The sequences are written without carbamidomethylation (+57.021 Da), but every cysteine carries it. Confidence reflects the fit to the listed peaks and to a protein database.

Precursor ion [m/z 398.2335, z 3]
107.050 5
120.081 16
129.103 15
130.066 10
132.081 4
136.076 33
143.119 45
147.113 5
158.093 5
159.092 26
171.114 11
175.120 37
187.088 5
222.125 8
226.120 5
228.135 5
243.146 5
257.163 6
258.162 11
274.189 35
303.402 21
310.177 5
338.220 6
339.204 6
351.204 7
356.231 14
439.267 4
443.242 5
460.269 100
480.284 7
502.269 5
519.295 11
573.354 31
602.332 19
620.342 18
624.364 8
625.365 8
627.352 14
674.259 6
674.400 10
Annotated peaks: y1 +R (175.120), y2 +V (274.189), y3 +W (460.269), y4 +L (573.354), y5 +T (674.400), b2 +KN (243.146), b3 +I (356.231), b4 +Y (519.295), b5 +T (620.342), y1-NH3 (158.093), y2-NH3 (257.163), y3-NH3 (443.242), y3-NH3++ (222.125), b2-NH3 (226.120), b3-H2O (338.220), b3-NH3 (339.204), b4-NH3 (502.269), b5-H2O (602.332), internal-NI (228.135), imm(Y) (136.076), imm(W) (159.092)
Leading candidate: KNIYTLWVR, probability 0.99
Calculated mass: 1191.6764 Da; Precursor mass error: +1.9 ppm; Share of listed intensity explained: 65%; Bond coverage: 7 of 8; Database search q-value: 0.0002; From protein: 26-29kD-proteinase (CtsK1, Q9V3U6); Position in protein: 146-154

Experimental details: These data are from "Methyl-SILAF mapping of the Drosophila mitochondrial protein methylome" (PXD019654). Taxon: Drosophila melanogaster. Digest: trypsin. Fragmentation method: HCD.